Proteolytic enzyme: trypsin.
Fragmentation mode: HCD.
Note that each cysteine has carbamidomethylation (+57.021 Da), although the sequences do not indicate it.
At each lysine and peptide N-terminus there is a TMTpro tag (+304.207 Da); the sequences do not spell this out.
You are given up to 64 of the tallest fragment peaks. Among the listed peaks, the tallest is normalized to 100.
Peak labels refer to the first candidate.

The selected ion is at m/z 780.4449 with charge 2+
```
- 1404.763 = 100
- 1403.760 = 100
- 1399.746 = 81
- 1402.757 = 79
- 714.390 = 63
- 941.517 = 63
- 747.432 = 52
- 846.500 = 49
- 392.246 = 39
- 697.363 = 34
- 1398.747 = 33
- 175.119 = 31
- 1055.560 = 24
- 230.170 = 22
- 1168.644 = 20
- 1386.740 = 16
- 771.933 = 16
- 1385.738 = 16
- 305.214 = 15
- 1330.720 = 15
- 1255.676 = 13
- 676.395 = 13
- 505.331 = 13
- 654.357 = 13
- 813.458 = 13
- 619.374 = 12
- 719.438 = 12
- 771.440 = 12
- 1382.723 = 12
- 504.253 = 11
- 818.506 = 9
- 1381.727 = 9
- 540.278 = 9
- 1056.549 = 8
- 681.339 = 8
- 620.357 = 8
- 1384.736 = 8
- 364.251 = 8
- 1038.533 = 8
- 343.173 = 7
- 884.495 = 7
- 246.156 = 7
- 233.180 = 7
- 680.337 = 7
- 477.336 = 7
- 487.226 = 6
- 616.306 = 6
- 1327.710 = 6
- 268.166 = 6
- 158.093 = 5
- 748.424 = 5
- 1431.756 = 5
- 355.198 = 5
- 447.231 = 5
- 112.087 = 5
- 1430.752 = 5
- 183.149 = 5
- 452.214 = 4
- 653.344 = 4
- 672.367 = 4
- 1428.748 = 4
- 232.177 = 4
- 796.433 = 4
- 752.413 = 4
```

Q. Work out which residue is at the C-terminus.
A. Arginine, i.e. R.

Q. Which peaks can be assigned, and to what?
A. immonium R-NH3 = 112.087, y1-NH3 = 158.093, y1 = 175.119, y2 = 246.156, int AVP = 268.166, intact tag = 305.214, y3-NH3 = 343.173, int PLGS = 355.198, a1 = 364.251, b1 = 392.246, y4 = 447.231, a2 = 477.336, y5-NH3 = 487.226, y5 = 504.253, b2 = 505.331, int PLGSNA = 540.278, b3 = 619.374, b4 = 676.395, y7-NH3 = 697.363, y7 = 714.390, a5 = 719.438, b5 = 747.432, parent-H2O²⁺ = 771.440, parent-NH3²⁺ = 771.933, y8-NH3 = 796.433, y8 = 813.458, a6 = 818.506, b6 = 846.500, y9 = 884.495, y10 = 941.517, y11-NH3 = 1038.533, y11 = 1055.560, y12 = 1168.644

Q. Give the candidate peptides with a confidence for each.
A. SLNGAVPLGSNAR
Probability: 0.99

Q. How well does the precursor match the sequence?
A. The calculated m/z equals 780.4449; accordingly, the error equals 0.0 ppm.

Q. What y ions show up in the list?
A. y1, y2, y4, y5, y7, y8, y9, y10, y11 and y12.